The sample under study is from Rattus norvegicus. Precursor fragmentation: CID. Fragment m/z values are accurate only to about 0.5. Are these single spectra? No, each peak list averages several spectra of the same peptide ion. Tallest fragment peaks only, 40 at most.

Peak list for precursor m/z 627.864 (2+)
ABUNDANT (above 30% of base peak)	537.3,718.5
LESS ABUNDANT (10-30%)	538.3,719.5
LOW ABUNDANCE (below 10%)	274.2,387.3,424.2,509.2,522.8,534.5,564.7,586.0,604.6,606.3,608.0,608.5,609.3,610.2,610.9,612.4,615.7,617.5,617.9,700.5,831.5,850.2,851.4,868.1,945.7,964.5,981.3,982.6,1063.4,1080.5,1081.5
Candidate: Q[Gln->pyro-Glu]VVNIPSFIVR
Confidence: very high, 99%
Monoisotopic mass: 1253.7132 Da
Share of listed intensity explained: 86%
Backbone bonds with an ion: 6 of 10
Protein: Small ribosomal subunit protein uS4 (Rps9, P29314)
Position in protein: 140-150
Taxon: Rattus norvegicus
Order not fixed by the main ion series: Q1-V2, V3-N4, P6-F8
Peak labels:
274.2	y2
387.3	y3
718.5	y6
831.5	y7
522.8	y9(2+)
424.2	b4
537.3	b5
981.3	b9
1080.5	b10
509.2	a5
538.3	b5 13C
719.5	y6 13C
1081.5	b10 13C